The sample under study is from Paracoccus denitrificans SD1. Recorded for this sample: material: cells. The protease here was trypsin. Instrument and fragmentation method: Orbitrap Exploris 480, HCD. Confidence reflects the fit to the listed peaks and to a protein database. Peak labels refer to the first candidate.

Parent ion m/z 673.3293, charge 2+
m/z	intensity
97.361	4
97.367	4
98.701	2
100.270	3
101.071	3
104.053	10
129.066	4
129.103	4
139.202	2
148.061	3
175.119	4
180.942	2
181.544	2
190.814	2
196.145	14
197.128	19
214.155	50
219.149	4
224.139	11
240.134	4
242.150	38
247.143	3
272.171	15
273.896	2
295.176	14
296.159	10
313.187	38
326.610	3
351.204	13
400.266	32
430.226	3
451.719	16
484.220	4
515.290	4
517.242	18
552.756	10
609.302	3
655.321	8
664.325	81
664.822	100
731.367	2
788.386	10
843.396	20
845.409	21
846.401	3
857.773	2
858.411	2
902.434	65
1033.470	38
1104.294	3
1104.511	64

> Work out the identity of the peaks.
prec-NH3^2+ at 664.822, prec-H2O^2+ at 664.325, y9 at 902.434, y11 at 1104.511, a2 at 214.155, y10 at 1033.470, b3 at 313.187, b2 at 242.150, y3 at 400.266, y8 at 845.409, y10^2+ at 517.242, y9^2+ at 451.719, y2 at 272.171, b3-H2O at 295.176, b2-H2O at 224.139, y7 at 788.386, M immonium at 104.053, y11^2+ at 552.756, b3-NH3 at 296.159, y1 at 175.119, y4 at 515.290, b5-NH3 at 484.220, y12^2+ at 609.302, a1 at 101.071, y6 at 731.367

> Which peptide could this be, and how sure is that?
QLAMGGGSEDKPR - 99%